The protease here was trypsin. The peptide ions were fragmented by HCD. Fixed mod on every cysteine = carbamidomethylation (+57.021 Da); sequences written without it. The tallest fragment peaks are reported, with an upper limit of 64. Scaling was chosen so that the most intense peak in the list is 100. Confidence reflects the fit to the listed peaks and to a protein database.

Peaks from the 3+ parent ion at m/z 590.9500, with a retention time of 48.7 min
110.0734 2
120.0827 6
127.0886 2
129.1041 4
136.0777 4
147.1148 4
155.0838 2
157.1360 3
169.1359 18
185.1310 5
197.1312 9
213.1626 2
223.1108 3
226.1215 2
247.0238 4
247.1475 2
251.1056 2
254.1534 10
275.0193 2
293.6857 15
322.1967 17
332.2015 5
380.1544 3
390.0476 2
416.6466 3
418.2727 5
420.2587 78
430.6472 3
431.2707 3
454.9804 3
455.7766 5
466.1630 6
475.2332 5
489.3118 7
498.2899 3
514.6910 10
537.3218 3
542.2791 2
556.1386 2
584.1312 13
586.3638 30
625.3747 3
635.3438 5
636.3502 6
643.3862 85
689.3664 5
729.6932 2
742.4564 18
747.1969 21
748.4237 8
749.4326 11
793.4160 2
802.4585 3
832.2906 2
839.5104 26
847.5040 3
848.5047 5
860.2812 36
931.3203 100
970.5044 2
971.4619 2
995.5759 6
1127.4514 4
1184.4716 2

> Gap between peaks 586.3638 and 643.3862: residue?
Subtraction gives 57.0224, which matches the residue mass of glycine (G) (57.0215).

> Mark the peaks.
mz,ion
110.07,imm. H
127.09,int. GP-CO
129.10,y1-H2O
136.08,imm. Y
147.11,y1
155.08,int. GP
157.14,int. LA-CO
169.14,int. PV-CO
185.13,int. LA
197.13,int. PV
226.12,int. GPA
254.15,int. PVG
293.69,y6++
322.20,y7++
418.27,y4
420.26,y9++
455.78,y10++
489.31,y5
586.36,y6
625.37,y7-H2O
643.39,y7
742.46,y8
839.51,y9

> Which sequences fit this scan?
DCDGHYLAPVGPAGTLK (90%)

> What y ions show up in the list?
y1, y4, y5, y6, y7, y8, y9 and y10.

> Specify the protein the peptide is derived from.
Fascin-2 (FSCN2, O14926), residues 223 to 239.